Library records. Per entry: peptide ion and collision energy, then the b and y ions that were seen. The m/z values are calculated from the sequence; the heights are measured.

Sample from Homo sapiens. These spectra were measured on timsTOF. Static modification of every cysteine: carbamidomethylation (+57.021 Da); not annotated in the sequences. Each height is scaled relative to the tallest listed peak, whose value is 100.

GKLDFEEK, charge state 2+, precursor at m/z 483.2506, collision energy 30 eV
819.388=22 b7
780.377=100 y6
690.346=49 b6
561.303=72 b5
552.266=42 y4
414.235=43 b4
405.198=23 y3
276.155=46 y2

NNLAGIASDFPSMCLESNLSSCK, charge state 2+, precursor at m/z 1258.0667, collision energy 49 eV
1100.537=69 b11
1003.484=53 b10
856.416=49 b9
741.389=100 b8
708.334=74 y6
654.357=53 b7
594.292=25 y5
583.320=89 b6
481.208=36 y4
470.236=68 b5

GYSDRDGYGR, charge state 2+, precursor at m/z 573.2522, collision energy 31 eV
971.385=36 b9
925.412=24 y8
914.364=24 b8
838.380=21 y7
751.301=93 b7
694.279=100 b6
579.252=44 b5
567.252=38 y5
452.225=39 y4
308.124=37 b3

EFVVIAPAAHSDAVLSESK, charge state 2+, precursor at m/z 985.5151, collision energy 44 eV
1495.775=31 y15
1382.691=39 y14
1311.654=56 y13
1072.527=49 y10
935.468=44 y9
898.503=26 b9
733.409=24 y7
659.376=39 b6
588.339=45 b5
563.304=41 y5
475.255=61 b4
450.219=100 y4
376.187=69 b3
277.118=59 b2

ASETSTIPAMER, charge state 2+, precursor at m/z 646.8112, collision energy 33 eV
1134.546=45 y10
1005.503=46 y9
989.461=42 b10
904.456=46 y8
817.424=60 y7
716.376=20 y6
603.292=100 y5
506.239=48 y4
476.199=26 b5
389.167=26 b4

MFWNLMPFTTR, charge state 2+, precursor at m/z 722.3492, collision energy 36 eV
1312.651=9 y10
1165.582=32 y9
979.503=39 y8
920.416=24 b7
865.460=16 y7
823.363=17 b6
752.376=52 y6
692.323=28 b5
621.336=100 y5
579.238=11 b4
524.283=8 y4
465.195=44 b3
377.214=11 y3
279.116=16 b2
276.167=18 y2

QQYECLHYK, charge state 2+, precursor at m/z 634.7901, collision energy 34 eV
1140.514=30 y8
1122.467=22 b8
1012.456=40 y7
959.404=64 b7
849.392=81 y6
822.345=26 b6
720.350=32 y5
560.319=21 y4
549.230=29 b4
447.235=51 y3
310.176=100 y2
257.124=49 b2